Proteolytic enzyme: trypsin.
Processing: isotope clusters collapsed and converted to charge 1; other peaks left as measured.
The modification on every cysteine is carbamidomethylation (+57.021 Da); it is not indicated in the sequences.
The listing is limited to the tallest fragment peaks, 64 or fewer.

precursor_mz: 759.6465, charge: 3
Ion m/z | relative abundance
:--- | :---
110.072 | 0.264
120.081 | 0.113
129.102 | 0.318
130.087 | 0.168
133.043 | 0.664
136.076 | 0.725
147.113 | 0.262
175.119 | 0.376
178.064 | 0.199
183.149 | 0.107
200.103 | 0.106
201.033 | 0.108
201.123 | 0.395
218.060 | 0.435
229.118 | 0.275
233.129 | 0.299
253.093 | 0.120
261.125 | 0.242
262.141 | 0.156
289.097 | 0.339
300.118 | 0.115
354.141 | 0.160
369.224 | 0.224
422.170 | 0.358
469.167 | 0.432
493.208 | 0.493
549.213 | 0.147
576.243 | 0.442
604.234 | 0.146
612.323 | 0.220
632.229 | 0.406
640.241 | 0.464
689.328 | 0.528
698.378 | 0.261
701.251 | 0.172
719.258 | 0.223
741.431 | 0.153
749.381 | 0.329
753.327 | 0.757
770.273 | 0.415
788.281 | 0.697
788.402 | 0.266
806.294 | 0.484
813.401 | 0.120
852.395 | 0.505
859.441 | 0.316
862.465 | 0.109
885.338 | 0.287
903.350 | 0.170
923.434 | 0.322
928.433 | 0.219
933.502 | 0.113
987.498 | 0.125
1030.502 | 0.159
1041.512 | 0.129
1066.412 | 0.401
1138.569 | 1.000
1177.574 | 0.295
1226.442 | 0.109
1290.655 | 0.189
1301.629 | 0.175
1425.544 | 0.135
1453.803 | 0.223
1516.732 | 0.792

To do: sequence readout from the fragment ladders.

Precursor neutral mass is 2275.918 Da (m/z 759.6465, charge state 3+).

y ladder from the C-terminus, baseline water + proton = 19.018:
y1 147.113: +128.095 = K
y2 262.141: +115.028 = D
y3 422.170: +160.029 = C(+57.02)
y4 493.208: +71.038 = A
y5 640.241: +147.033 = M(+15.99)
y6 753.327: +113.086 = L/I
y7 852.395: +99.068 = V
y8 923.434: +71.039 = A
Final y -> MH+: 1353.49 = a stretch of undetermined residues

The b series goes from the N-terminus, and its starting value is a proton (1.007):
b 354.141: +353.134 = a stretch of undetermined residues
b 469.167: +115.026 = D
b 632.229: +163.062 = Y
b 719.258: +87.029 = S
b 806.294: +87.036 = S
b 903.350: +97.056 = P
b 1066.412: +163.062 = Y
b 1226.442: +160.030 = C(+57.02)
b 1425.544: +199.102 = possibly A + Q

The complement of y 923.434 lies 128.06 from b 1226.442: Q

These steps get as far as [353.134 Da]DYSSPYCQAVLM[Oxidation]ACDK, leaving the gaps open. L = Leu or Ile.

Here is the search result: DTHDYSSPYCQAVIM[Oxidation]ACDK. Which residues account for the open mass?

353.134: DTH, 353.134 by calculation
Whole peptide: calculated 2275.918 Da, measured 2275.918.

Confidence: high
Ions assigned:
* 147.113 = y1
* 262.141 = y2
* 422.170 = y3
* 493.208 = y4
* 640.241 = y5
* 753.327 = y6
* 852.395 = y7
* 923.434 = y8
* 354.141 = b3
* 469.167 = b4
* 632.229 = b5
* 719.258 = b6
* 806.294 = b7
* 903.350 = b8
* 1066.412 = b9
* 1226.442 = b10
* 1425.544 = b12
* 129.102 = y1-H2O
* 130.087 = y1-NH3
* 576.243 = y5-CH4SO
* 689.328 = y6-CH4SO
* 788.402 = y7-CH4SO
* 859.441 = y8-CH4SO
* 987.498 = y9-CH4SO
* 701.251 = b6-H2O
* 788.281 = b7-H2O
* 885.338 = b8-H2O
* 604.234 = a5
* 200.103 = int(QA)
* 233.129 = int(PY-CO)
* 253.093 = int(HD)
* 261.125 = int(PY)
* 289.097 = int(CQ)
* 549.213 = int(PYCQ)
* 110.072 = imm. H
* 133.043 = imm. C(cam)
* 136.076 = imm. Y